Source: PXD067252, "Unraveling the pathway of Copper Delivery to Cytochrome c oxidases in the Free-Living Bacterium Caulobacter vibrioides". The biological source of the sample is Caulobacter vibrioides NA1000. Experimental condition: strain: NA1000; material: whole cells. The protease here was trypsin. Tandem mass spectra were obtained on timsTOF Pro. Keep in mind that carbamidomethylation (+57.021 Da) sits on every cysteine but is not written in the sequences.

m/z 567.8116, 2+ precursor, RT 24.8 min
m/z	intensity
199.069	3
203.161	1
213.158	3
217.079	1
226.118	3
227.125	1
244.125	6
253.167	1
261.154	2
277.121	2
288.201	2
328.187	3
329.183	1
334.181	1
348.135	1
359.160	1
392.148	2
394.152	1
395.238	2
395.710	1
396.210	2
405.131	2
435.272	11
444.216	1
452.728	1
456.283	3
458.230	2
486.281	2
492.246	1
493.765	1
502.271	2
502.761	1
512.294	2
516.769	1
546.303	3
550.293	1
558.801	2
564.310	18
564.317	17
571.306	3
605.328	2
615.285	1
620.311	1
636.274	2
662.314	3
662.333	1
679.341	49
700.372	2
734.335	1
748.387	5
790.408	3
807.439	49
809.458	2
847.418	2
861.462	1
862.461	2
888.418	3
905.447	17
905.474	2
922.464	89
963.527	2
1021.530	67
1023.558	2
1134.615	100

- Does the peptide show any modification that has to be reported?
  Modifications to report: none.

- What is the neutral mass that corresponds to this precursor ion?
  1133.609 Da, found by subtracting 1.00728 from the m/z and multiplying the difference by 2.

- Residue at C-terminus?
  R, arginine.

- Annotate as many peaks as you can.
  b2 213.158
y2 288.201
b3 328.187
internal DEF 392.148
y6-17^2 395.710
y3 435.272
y7-18^2 452.728
b4 456.283
y8-18^2 502.271
y8-17^2 502.761
y4-18 546.303
precursor-18^2 558.801
y4 564.317
b5 571.306
y5-17 662.314
y5 679.341
y6-17 790.408
y6 807.439
b7 847.418
y7-17 905.447
y7 922.464
y8 1021.530
precursor 1134.615

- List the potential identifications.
  IVDKDEFIR
Posterior probability: 99%

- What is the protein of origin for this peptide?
  Acetyl-CoA acetyltransferase (CCNA_00544, A0A0H3C5Q0), residues 211 to 219.

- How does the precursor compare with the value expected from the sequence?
  m/z (calc) = 567.8113; error = +0.5 ppm.

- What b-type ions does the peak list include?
  b2, b3, b4, b5 and b7.